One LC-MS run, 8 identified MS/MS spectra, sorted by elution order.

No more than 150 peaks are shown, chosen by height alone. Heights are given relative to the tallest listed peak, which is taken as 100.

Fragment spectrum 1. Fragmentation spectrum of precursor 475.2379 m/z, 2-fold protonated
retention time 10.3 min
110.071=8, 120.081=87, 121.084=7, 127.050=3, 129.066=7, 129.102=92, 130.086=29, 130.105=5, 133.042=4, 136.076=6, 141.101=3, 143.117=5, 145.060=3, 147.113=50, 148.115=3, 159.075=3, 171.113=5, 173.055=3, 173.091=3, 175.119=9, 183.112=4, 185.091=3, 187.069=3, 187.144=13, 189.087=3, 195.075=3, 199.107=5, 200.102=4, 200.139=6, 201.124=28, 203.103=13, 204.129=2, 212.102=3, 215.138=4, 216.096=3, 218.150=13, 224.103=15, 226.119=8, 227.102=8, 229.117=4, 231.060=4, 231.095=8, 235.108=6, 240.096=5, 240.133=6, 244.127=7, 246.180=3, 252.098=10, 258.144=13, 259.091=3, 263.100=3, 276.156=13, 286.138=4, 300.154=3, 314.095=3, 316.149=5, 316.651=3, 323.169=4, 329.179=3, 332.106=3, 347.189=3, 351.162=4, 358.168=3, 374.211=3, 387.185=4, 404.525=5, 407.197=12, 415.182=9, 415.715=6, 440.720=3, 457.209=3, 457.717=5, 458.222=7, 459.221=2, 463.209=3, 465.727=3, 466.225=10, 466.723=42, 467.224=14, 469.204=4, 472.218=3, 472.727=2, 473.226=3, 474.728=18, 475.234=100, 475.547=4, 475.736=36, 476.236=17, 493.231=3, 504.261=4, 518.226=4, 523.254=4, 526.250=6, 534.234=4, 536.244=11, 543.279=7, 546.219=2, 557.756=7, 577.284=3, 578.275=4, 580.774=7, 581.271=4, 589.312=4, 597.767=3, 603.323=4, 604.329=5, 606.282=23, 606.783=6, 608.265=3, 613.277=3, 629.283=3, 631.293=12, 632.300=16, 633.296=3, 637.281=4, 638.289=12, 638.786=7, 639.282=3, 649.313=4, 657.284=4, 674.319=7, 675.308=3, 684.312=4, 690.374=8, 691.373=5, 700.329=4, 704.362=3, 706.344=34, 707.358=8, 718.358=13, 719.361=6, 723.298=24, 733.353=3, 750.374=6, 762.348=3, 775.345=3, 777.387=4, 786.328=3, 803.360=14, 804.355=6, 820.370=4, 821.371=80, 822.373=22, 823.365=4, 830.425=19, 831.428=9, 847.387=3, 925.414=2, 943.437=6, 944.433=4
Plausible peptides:
* KDGLEMEK, probability 0.99
From protein: Translationally-controlled tumor protein (Tpt1, P63028)
Fragment assignments:
129.10 y1-H2O
130.09 y1-NH3
130.11 y1-H2O isotope
147.11 y1
148.12 y1 isotope
199.11 b4-NH3++
226.12 b2-H2O
227.10 b2-NH3
244.13 b2
258.14 y2-H2O
276.16 y2
286.14 DGL internal
300.15 GLE internal
407.20 y3
415.18 DGLE internal
466.23 prec-H2O++
466.72 prec-NH3++
467.22 prec-NH3++ isotope
475.23 prec++
475.74 prec++ isotope
476.24 prec++ 2nd isotope
518.23 y4-H2O
526.25 b5-NH3
536.24 y4
543.28 b5
632.30 y5-NH3
649.31 y5
657.28 b6-NH3
674.32 b6
706.34 y6
786.33 b7-NH3
803.36 b7
821.37 y7
822.37 y7 isotope

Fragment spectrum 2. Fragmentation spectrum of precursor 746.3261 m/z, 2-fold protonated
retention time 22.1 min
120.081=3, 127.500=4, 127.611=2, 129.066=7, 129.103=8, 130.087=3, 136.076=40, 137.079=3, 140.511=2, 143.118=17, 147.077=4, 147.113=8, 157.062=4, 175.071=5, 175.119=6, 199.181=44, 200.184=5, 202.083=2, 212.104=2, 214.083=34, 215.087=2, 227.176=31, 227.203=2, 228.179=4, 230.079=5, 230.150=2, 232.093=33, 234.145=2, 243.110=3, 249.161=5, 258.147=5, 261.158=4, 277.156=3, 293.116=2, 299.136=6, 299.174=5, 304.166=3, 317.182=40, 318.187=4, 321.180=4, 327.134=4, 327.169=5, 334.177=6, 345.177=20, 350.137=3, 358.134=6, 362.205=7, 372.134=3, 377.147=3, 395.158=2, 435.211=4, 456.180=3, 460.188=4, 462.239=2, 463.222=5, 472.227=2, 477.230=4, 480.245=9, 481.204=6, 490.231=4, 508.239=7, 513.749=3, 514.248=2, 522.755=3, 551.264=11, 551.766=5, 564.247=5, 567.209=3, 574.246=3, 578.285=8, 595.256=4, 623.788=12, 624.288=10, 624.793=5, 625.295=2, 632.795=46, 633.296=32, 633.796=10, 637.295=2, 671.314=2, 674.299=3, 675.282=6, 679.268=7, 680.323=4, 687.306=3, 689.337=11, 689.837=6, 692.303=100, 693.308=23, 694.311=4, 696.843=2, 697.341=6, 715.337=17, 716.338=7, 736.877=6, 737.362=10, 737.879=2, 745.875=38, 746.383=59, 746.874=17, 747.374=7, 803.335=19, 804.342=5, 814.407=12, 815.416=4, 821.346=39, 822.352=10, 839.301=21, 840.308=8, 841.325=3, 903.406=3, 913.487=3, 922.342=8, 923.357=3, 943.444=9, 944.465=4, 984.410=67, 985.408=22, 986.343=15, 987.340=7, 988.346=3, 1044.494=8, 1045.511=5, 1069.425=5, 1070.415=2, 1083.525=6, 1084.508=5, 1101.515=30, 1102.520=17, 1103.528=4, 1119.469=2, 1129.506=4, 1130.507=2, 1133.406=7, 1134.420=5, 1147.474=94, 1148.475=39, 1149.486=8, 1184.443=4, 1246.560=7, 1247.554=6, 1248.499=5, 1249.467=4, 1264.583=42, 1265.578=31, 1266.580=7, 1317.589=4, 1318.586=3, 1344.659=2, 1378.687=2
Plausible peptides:
* SSGIYYEPNC[Carbamidomethyl]SSK, probability 0.99
From protein: Procathepsin L (Ctsl, P06797)
Fragment assignments:
129.10 y1-H2O
130.09 y1-NH3
136.08 immonium Y
137.08 immonium Y isotope
147.08 a2
147.11 y1
157.06 b2-H2O
175.07 b2
212.10 PN internal
214.08 b3-H2O
215.09 b3-H2O isotope
232.09 b3
234.15 y2
249.16 IY-CO internal
258.15 SGI internal
277.16 IY internal
293.12 YE internal
317.18 a4
318.19 a4 isotope
321.18 y3
327.13 YY internal
327.17 b4-H2O
334.18 GIY internal
345.18 b4
372.13 PNC[Carbamidomethyl] internal
456.18 YYE internal
480.25 a5
481.20 y4
490.23 b5-H2O
508.24 b5
574.25 y9++
595.26 y5
674.30 y6-H2O
675.28 y6-NH3
692.30 y6
693.31 y6 isotope
694.31 y6 2nd isotope
803.34 y7-H2O
804.34 y7-H2O isotope
821.35 y7
822.35 y7 isotope
984.41 y8
985.41 y8 isotope
1147.47 y9
1148.48 y9 isotope
1149.49 y9 2nd isotope
1317.59 y11
1318.59 y11 isotope

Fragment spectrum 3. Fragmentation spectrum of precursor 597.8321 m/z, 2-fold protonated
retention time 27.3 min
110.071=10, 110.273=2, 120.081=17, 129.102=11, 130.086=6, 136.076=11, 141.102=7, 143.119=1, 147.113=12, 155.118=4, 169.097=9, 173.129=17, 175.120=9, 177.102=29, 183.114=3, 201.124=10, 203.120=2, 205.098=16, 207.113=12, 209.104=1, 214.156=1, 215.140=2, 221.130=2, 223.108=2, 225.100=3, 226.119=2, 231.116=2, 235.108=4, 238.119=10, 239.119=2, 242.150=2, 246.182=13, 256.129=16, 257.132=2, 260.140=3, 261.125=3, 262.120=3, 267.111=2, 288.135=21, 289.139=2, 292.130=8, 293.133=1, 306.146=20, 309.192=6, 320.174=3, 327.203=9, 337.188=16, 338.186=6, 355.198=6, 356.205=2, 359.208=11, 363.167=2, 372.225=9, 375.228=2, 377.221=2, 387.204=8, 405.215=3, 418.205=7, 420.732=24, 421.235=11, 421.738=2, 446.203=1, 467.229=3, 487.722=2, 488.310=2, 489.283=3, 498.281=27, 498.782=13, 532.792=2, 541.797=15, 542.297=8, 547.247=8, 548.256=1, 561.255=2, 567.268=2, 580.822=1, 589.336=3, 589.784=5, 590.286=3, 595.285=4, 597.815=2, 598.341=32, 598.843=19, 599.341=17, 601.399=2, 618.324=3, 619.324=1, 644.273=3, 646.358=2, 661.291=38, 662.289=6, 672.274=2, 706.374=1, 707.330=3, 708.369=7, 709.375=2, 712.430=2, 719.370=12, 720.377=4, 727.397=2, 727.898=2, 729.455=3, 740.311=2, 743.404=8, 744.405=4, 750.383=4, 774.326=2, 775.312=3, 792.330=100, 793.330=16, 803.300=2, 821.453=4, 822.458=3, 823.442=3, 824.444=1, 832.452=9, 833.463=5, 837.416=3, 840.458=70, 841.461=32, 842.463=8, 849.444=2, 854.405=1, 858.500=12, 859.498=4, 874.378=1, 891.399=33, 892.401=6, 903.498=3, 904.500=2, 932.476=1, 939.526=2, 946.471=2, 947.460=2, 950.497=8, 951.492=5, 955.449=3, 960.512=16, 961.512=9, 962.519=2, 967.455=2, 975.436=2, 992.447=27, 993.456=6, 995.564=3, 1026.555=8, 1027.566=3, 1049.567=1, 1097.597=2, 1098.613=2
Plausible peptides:
* PASVPPSPSLSR, probability 0.90
From protein: Glycogen [starch] synthase, muscle (Gys1, Q9Z1E4)
Fragment assignments:
141.10 a2
169.10 b2
175.12 y1
238.12 b3-H2O
256.13 b3
257.13 b3 isotope
327.20 a4
337.19 b4-H2O
355.20 b4
356.21 b4 isotope
420.73 y8++
421.24 y8++ isotope
421.74 y8++ 2nd isotope
618.32 b7-H2O
619.32 b7-H2O isotope
646.36 y6
743.40 y7
744.41 y7 isotope
840.46 y8
841.46 y8 isotope
842.46 y8 2nd isotope
939.53 y9
1026.56 y10
1027.57 y10 isotope
1097.60 y11

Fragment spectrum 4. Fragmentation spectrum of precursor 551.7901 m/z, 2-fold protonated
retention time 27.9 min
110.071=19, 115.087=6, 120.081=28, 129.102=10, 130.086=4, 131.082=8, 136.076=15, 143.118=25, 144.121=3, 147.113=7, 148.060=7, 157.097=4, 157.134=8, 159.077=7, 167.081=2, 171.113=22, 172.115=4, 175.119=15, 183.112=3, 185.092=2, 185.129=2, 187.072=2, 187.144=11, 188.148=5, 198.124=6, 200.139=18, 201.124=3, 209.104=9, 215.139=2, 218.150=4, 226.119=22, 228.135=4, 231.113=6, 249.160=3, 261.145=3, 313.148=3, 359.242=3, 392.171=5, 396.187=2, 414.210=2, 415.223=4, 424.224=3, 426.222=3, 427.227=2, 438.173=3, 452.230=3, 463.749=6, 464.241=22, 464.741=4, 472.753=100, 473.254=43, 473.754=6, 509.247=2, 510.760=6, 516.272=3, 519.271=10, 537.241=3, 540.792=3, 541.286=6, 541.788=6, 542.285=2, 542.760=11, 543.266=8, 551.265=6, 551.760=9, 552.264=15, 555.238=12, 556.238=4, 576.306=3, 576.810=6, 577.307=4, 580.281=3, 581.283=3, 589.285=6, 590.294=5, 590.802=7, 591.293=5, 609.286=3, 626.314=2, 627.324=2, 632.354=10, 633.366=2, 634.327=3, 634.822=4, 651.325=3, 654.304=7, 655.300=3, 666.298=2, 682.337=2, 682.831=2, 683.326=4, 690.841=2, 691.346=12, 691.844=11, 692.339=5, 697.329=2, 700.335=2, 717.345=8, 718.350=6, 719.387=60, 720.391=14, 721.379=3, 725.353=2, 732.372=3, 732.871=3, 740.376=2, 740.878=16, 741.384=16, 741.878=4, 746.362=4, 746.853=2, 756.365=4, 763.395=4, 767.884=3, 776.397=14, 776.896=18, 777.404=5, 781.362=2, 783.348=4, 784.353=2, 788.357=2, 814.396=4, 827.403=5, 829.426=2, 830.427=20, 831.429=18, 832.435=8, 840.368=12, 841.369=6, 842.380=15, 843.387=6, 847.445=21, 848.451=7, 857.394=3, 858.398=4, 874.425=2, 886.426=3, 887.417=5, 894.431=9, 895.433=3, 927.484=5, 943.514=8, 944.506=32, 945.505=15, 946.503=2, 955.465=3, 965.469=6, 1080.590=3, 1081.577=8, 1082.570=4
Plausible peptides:
* ASPQSLC[Carbamidomethyl]ALR, probability 0.99
From protein: Alpha-2-macroglobulin (A2M, Q7SIH1)
Fragment assignments:
131.08 a2
159.08 b2
175.12 y1
228.14 a3
313.15 SPQ internal
359.24 y3
415.22 y7-H2O++
424.22 y7++
463.75 y8-H2O++
464.24 y8-NH3++
464.74 y8-NH3++ isotope
472.75 y8++
473.25 y8++ isotope
473.75 y8++ 2nd isotope
516.27 y9++
519.27 y4
632.35 y5
719.39 y6
720.39 y6 isotope
829.43 y7-H2O
830.43 y7-NH3
831.43 y7-NH3 isotope
832.44 y7-NH3 2nd isotope
847.45 y7
848.45 y7 isotope
927.48 y8-NH3
944.51 y8
945.51 y8 isotope
946.50 y8 2nd isotope

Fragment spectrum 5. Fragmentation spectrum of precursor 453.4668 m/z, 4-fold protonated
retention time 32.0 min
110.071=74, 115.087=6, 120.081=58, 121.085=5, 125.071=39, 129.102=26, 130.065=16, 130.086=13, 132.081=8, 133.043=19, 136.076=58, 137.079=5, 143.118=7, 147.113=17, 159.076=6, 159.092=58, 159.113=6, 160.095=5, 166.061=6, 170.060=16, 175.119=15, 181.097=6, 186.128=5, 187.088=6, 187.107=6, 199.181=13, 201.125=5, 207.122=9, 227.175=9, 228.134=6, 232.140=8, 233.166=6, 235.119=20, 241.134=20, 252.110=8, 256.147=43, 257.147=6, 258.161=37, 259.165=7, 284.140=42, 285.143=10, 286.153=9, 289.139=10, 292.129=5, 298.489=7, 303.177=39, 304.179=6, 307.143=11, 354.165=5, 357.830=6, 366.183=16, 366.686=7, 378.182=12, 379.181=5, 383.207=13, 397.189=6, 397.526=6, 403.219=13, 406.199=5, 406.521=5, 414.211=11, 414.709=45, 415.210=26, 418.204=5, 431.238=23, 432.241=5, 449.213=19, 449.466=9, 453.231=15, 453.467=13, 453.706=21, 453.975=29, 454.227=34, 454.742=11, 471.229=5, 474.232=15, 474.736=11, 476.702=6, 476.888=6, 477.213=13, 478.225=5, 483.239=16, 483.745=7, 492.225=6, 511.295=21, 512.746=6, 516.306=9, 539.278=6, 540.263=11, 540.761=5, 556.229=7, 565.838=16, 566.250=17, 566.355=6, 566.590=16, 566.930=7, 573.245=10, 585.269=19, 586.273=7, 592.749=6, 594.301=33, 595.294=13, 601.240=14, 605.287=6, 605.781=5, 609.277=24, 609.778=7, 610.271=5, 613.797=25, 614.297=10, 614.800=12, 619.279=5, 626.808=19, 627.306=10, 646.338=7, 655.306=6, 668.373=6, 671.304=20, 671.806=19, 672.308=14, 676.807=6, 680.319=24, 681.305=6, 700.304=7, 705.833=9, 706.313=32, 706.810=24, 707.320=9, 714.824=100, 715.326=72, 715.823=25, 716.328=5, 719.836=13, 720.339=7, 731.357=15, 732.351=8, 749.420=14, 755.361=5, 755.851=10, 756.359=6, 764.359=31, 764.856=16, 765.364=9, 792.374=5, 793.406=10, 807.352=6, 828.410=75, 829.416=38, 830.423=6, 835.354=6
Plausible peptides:
* PWVSDFNHPHYQAGR, probability 0.99
From protein: Cytosolic non-specific dipeptidase (Cndp2, Q9D1A2)
Fragment assignments:
110.07 immonium H
120.08 immonium F
121.09 immonium F isotope
136.08 immonium Y
137.08 immonium Y isotope
159.09 immonium W
159.11 VS-CO internal
160.10 immonium W isotope
175.12 y1
187.11 VS internal
232.14 y2
235.12 HP internal
252.11 NH internal
256.15 a2
284.14 b2
285.14 b2 isotope
286.15 y3-NH3
289.14 y5-NH3++
292.13 YQ internal
303.18 y3
304.18 y3 isotope
366.18 y6++
366.69 y6++ isotope
383.21 b3
406.20 y7-NH3++
406.52 b10+++
414.21 y4-NH3
414.71 y7++
415.21 y7++ isotope
431.24 y4
432.24 y4 isotope
449.21 prec-NH3++++
449.47 prec-NH3++++ isotope
453.47 prec++++
476.89 y12+++
483.24 y8++
483.75 y8++ isotope
492.23 b8++
540.26 y9++
540.76 y9++ isotope
585.27 b5
586.27 b5 isotope
594.30 y5
605.29 y10-NH3++
609.28 b10++
609.78 b10++ isotope
613.80 y10++
614.30 y10++ isotope
614.80 y10++ 2nd isotope
671.30 y11++
671.81 y11++ isotope
672.31 y11++ 2nd isotope
706.31 y12-NH3++
706.81 y12-NH3++ isotope
714.82 y12++
715.33 y12++ isotope
715.82 y12++ 2nd isotope
716.33 y12++ 3rd isotope
731.36 y6
755.36 y13-H2O++
755.85 y13-NH3++
756.36 y13-NH3++ isotope
764.36 y13++
764.86 y13++ isotope
765.36 y13++ 2nd isotope
828.41 y7
829.42 y7 isotope
830.42 y7 2nd isotope

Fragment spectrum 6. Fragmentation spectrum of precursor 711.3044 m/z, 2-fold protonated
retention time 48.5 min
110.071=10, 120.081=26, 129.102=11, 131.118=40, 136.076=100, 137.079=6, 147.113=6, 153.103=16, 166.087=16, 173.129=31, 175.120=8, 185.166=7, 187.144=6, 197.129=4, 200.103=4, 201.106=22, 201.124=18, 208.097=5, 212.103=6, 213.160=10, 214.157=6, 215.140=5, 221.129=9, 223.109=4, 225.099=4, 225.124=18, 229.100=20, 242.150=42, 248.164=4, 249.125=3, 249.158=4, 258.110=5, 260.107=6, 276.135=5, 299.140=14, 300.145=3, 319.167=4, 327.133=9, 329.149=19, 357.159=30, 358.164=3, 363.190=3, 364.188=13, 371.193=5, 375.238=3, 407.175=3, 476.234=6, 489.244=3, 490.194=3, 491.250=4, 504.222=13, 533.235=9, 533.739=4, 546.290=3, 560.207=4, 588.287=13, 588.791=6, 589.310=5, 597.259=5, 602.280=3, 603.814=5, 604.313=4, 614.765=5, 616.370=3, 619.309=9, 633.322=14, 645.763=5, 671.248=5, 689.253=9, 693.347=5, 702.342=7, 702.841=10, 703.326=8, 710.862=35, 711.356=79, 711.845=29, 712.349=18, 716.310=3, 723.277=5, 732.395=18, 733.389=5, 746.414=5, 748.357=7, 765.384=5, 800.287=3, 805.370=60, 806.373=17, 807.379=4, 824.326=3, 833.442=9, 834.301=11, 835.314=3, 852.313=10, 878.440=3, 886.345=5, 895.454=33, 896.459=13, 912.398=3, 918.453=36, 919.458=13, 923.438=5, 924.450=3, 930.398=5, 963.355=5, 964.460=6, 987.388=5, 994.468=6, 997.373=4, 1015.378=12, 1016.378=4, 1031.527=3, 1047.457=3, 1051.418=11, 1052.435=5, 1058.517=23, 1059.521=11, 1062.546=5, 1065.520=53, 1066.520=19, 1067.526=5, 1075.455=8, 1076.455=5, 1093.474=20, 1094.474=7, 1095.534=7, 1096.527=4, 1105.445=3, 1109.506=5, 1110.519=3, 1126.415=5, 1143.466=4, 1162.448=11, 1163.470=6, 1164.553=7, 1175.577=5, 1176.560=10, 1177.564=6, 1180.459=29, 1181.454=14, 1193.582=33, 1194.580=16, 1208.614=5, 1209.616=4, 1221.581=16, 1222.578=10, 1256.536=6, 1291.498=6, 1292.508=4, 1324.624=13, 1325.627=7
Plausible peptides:
* LQEGYDHSYYF, probability 0.99
From protein: S-formylglutathione hydrolase (Esd, Q9R0P3)
Fragment assignments:
110.07 immonium H
120.08 immonium F
136.08 immonium Y
137.08 immonium Y isotope
166.09 y1
214.16 a2
225.12 b2-NH3
242.15 b2
329.15 y2
371.19 b3
645.76 y10-H2O++
716.31 y5
930.40 b8
1051.42 y8
1075.46 b9-H2O
1076.46 b9-H2O isotope
1162.45 y9-H2O
1180.46 y9
1181.45 y9 isotope
1256.54 b10
1291.50 y10-NH3
1292.51 y10-NH3 isotope

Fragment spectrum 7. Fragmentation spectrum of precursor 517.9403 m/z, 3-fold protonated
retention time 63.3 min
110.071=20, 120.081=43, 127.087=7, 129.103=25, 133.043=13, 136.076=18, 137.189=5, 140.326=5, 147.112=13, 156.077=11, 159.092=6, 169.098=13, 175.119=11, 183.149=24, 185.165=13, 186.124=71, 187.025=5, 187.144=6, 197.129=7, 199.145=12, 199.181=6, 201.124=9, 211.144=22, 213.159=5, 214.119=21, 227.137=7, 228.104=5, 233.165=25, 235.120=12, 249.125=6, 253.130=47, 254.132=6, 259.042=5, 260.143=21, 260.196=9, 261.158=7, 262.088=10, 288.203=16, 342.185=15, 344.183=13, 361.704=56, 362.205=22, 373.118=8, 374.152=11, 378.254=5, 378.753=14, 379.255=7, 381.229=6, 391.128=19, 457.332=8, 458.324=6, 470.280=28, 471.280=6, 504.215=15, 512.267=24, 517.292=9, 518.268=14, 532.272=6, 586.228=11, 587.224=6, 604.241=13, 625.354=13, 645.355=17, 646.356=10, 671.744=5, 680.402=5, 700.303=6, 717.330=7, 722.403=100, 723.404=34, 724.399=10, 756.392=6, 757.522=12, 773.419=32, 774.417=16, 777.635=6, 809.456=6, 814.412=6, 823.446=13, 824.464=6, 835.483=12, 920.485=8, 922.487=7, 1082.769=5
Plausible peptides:
* NVC[Carbamidomethyl]TELLPIMKPH, probability 0.99
From protein: Carbonyl reductase [NADPH] 3 (Cbr3, Q8K354)
Fragment assignments:
110.07 immonium H
133.04 immonium C(cam)
156.08 y1
186.12 a2
214.12 b2
235.12 y2-H2O
253.13 y2
254.13 y2 isotope
342.19 PIM internal
344.18 TEL internal
361.70 y6++
362.21 y6++ isotope
373.12 C[Carbamidomethyl]TE-H2O internal
374.15 b3
381.23 y3
391.13 C[Carbamidomethyl]TE internal
470.28 PIMK internal
471.28 PIMK internal isotope
504.22 C[Carbamidomethyl]TEL internal
512.27 y4
586.23 b5-H2O
587.22 b5-NH3
604.24 b5
625.35 y5
700.30 b6-NH3
717.33 b6
722.40 y6
723.40 y6 isotope
835.48 y7

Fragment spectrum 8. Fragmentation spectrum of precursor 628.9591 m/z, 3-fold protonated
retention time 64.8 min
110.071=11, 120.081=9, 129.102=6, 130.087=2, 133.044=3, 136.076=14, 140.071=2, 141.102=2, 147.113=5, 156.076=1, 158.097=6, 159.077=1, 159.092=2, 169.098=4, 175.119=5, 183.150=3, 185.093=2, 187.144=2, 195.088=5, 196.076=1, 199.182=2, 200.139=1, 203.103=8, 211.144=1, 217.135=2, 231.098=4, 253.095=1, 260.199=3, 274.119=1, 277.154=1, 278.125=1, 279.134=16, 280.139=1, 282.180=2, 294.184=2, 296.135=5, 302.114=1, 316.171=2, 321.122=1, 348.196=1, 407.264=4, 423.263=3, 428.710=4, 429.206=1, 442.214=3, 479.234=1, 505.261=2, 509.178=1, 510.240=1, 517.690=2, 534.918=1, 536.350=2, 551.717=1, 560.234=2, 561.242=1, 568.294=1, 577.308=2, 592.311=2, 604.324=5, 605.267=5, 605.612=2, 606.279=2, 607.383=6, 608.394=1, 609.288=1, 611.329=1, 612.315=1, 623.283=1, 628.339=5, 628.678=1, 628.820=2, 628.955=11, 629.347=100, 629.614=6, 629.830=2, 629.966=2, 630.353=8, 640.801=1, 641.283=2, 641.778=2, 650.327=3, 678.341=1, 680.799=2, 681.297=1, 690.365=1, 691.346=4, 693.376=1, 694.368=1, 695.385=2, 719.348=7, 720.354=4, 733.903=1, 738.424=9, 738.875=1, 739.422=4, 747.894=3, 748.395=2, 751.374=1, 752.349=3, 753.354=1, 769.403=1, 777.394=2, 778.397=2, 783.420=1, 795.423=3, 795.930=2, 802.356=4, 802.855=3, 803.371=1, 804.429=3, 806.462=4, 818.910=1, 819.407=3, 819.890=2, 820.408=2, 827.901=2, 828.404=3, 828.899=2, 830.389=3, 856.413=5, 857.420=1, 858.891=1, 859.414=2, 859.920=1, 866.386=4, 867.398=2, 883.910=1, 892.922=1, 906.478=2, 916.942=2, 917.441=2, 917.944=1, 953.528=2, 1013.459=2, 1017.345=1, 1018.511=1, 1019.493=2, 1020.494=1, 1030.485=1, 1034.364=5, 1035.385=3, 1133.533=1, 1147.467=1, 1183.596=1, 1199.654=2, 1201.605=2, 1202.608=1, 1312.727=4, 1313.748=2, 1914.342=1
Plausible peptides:
* TEC[Carbamidomethyl]N[Deamidated]HYNNIMALYLK, probability 0.85
* TEC[Carbamidomethyl]NHYNN[Deamidated]IMALYLK, probability 0.05
* TEC[Carbamidomethyl]NHYN[Deamidated]NIMALYLK, probability 0.05
The peaks do not settle the modification site.
From protein: DNA damage-binding protein 1 (Ddb1, Q3U1J4)
Fragment assignments under the best match:
110.07 immonium H
129.10 y1-H2O
130.09 y1-NH3
133.04 immonium C(cam)
136.08 immonium Y
147.11 y1
203.10 a2
231.10 b2
260.20 y2
316.17 IMA internal
348.20 ALY internal
423.26 y3
479.23 MALY internal
509.18 b8-NH3++
517.69 b8++
536.35 y4
607.38 y5
623.28 prec-NH3+++
690.37 y11++
738.42 y6
739.42 y6 isotope
827.90 y13++
828.40 y13++ isotope
828.90 y13++ 2nd isotope
883.91 y14-NH3++
1017.35 b8-NH3
1034.36 b8
1147.47 b9

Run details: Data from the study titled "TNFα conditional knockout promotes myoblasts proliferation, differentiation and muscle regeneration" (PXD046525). The sample under study is from Mus musculus. The study asks how loss of TNFα in muscle affects myoblast differentiation and which proteins in the TNFα pathway change. Primary myoblasts from floxed control and TNFα conditional knockout mice were differentiated for 2 days, and their nuclear and cytoplasmic proteins were profiled separately. Experimental condition: material: primary myoblasts; genotype: floxed control (Tnf flox); time: 2 days differentiation; extract: cytoplasmic protein fraction. The proteins had been digested by trypsin. Precursors were fragmented using HCD; instrument: Orbitrap Exploris 480.